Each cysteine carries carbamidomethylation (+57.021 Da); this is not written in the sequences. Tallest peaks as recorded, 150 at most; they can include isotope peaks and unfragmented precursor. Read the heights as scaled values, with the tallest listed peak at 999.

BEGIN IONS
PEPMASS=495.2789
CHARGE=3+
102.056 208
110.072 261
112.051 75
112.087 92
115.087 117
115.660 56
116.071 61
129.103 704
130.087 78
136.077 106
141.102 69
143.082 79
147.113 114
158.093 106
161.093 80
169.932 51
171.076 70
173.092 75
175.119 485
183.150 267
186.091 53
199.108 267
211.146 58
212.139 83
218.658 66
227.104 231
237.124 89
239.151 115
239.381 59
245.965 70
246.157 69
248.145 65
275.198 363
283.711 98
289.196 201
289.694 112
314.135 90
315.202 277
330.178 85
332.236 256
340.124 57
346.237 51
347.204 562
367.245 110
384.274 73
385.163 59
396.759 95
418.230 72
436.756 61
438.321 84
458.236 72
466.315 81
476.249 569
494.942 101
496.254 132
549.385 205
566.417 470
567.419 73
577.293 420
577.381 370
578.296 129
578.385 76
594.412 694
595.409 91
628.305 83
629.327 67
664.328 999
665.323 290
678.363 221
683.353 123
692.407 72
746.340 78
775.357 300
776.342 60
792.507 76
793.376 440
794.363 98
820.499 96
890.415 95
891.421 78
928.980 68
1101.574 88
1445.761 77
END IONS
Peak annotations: 175.119 -> y1+ +R | 246.157 -> y2+ +A | 347.204 -> y3+ +T | 476.249 -> y4+ +E | 577.293 -> y5+ +T | 664.328 -> y6+ +S | 793.376 -> y7+ +E | 890.415 -> y8+ +P | 678.363 -> y12++ | 384.274 -> b3+ +KVR | 594.412 -> b5+ +PL | 346.237 -> b6++ +P | 820.499 -> b7+ +E | 158.093 -> y1-NH3+ | 330.178 -> y3-NH3+ | 458.236 -> y4-H2O+ | 775.357 -> y7-H2O+ | 776.342 -> y7-NH3+ | 211.146 -> b2-NH3+ | 367.245 -> b3-NH3+ | 577.381 -> b5-NH3+ | 289.196 -> b5-NH3++ | 566.417 -> a5+ | 792.507 -> a7+ | 173.092 -> int TA | 199.108 -> int PE-CO | 227.104 -> int PE | 314.135 -> int PES | 466.315 -> int VRPL | 102.056 -> imm. E | 112.087 -> imm. R-NH3 | 567.419 -> a5+ isotope | 578.296 -> y5+ isotope | 578.385 -> b5-NH3+ isotope | 891.421 -> y8+ isotope
Proposed peptide: KVRPLPESTETAR
Posterior probability: 0.99
Error: -0.4 ppm; Matched intensity: 58%; Bonds covered: 10 of 12; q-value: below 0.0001; Protein match: MICOS complex subunit mic19 (NCU02013, Q7SFL9); Residues: 110-122; Organism: Neurospora crassa; Neutral mass: 1482.815 Da; Residues the ladder does not order: V2-R3, P4-L5

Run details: In terms of species, the sample is from Neurospora crassa. The sample: strain: FGSC 2489; genotype: wild type; medium: Vogel's salts, pre-grown on 2% sucrose; treatment: cellobiose; dose: 0.5%; time: 2 minute. The digest was prepared with trypsin. MS instrument: Q Exactive.